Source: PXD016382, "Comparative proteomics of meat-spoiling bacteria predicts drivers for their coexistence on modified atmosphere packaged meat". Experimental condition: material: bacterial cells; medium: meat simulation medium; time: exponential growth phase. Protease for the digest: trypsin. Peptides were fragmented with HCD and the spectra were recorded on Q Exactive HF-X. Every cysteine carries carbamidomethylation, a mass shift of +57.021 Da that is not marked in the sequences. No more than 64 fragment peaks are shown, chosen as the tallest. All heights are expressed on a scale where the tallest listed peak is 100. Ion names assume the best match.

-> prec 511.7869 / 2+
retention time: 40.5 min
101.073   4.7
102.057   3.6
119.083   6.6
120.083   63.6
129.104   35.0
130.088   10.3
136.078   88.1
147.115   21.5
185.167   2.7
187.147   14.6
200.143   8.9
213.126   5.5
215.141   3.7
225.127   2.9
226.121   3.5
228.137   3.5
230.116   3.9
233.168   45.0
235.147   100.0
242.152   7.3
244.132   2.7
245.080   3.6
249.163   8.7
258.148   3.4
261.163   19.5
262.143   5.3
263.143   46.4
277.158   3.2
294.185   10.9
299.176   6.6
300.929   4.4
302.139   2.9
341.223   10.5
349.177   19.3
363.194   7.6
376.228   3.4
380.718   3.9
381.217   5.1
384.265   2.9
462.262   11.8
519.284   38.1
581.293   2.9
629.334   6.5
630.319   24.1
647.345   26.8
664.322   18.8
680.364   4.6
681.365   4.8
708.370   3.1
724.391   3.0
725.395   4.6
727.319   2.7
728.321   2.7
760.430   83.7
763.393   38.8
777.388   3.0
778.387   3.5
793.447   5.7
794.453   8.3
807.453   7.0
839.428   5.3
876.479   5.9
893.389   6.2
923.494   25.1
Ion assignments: {"147.12": "y1 +K", "262.14": "y2 +D", "349.18": "y3 +S", "462.26": "y4 +L", "519.28": "y5 +G", "647.35": "y6 +Q", "760.43": "y7 +L", "380.72": "y7^2", "923.49": "y8 +Y", "263.14": "b2 +VY", "376.23": "b3 +L", "129.10": "y1-H2O", "130.09": "y1-NH3", "244.13": "y2-H2O", "629.33": "y6-H2O", "630.32": "y6-NH3", "235.15": "a2", "242.15": "internal-LQ", "249.16": "internal-YL-CO", "258.15": "internal-GLS", "277.16": "internal-YL", "299.18": "internal-LQG", "101.07": "imm(Q)", "136.08": "imm(Y)"}
Leading candidate: VYLQGLSDK 99%
Modifications: none
Formula: C46H75N11O15
Mass error: +14.5 ppm
Share of listed intensity explained: 62%
Species: Carnobacterium maltaromaticum
Observed mass: 1021.559 Da
Residues the ladder does not order: none